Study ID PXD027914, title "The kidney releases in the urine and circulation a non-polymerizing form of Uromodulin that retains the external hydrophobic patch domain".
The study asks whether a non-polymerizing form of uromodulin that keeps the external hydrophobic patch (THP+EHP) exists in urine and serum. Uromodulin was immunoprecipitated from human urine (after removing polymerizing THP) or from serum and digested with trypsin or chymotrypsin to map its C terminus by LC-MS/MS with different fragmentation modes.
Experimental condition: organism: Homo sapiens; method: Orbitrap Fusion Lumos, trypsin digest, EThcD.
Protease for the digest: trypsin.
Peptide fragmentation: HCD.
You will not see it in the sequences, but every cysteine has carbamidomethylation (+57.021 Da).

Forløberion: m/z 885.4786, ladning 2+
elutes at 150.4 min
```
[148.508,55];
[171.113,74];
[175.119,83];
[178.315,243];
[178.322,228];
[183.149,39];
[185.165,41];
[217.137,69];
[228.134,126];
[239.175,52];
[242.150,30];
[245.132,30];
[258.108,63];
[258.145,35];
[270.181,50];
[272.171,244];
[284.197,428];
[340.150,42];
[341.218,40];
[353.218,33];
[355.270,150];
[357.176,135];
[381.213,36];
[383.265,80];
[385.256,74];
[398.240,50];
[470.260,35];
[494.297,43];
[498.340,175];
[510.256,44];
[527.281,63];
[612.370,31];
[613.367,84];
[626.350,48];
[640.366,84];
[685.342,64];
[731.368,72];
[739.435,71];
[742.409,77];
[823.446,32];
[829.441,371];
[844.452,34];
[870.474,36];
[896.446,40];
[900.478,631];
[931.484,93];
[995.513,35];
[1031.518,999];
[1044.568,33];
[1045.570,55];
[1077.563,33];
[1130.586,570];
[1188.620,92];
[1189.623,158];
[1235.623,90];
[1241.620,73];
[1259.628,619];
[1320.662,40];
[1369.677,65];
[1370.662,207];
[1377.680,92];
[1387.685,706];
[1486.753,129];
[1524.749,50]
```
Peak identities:
1031.52: y9
1387.69: y12
900.48: y8
1259.63: y11
1130.59: y10
284.20: b3
829.44: y7
272.17: y2
1370.66: y12-NH3
498.34: y4
355.27: a4
357.18: internal VQE
1486.75: y13
228.13: internal VQ
613.37: y5
640.37: b6
175.12: y1
383.27: b4
742.41: y6
171.11: b2
385.26: y3
1241.62: y11-H2O
739.44: b7
1369.68: y12-H2O
685.34: y12-H2O(2+)
258.11: internal QE
270.18: internal GLV
398.24: internal GLVQ
494.30: b5-NH3
341.22: internal LVQ
870.47: b8
470.26: internal LVQE
612.37: a6
Assignment: LGLVQEVMASEDLLPR
Posterior probability: 0.99
Mods: none | Calculated mass: 1768.9393 Da | Error: +1.9 ppm | Bond coverage: 14 of 15 | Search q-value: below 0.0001 | Neutral mass: 1768.943 Da | Order not fixed by the main ion series: L1-G2
Probably mixed in: MLFGMGSLSLGELAGER [z=2] - b2 245.13, y7 731.37, y8 844.45, y9 931.48, y10 1044.57, y12 1188.62